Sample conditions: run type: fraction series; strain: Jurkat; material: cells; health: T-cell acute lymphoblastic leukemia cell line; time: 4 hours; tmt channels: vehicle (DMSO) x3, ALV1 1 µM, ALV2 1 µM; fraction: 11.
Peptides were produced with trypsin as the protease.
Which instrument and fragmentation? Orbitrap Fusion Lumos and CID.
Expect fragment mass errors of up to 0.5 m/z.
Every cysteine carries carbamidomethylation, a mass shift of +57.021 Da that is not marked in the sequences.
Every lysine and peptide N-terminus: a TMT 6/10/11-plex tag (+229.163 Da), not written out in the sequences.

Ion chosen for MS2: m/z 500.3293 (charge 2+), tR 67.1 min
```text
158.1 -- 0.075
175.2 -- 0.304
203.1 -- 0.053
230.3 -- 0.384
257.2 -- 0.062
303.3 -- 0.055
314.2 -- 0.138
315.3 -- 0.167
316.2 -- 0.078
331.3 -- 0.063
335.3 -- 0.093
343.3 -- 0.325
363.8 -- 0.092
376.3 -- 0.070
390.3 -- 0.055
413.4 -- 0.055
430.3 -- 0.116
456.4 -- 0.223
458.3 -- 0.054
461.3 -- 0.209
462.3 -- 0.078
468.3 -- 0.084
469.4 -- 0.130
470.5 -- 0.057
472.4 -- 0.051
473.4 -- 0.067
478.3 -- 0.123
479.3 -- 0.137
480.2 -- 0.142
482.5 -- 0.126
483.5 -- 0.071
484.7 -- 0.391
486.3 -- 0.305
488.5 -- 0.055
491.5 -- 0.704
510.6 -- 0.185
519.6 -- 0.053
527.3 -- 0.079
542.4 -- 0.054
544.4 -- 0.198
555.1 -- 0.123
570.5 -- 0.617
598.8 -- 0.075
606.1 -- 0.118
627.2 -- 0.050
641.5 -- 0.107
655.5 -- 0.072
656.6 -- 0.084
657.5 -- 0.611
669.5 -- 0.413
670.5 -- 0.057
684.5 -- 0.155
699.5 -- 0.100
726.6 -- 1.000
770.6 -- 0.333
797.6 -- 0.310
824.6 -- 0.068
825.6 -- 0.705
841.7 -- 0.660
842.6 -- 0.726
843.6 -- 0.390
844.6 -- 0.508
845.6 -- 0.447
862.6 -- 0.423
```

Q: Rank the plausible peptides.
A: LLNVGVR [99%]

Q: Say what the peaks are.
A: 175.2 y1, 331.3 y3, 430.3 y4, 544.4 y5, 657.5 y6, 343.3 b1, 456.4 b2, 570.5 b3, 669.5 b4, 726.6 b5, 825.6 b6, 158.1 y1-17, 257.2 y2-17, 314.2 y3-17, 413.4 y4-17, 527.3 y5-17, 315.3 a1, 641.5 a4, 491.5 precursor-18^2, 670.5 b4+i

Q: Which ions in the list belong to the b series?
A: b1, b2, b3, b4, b5 and b6.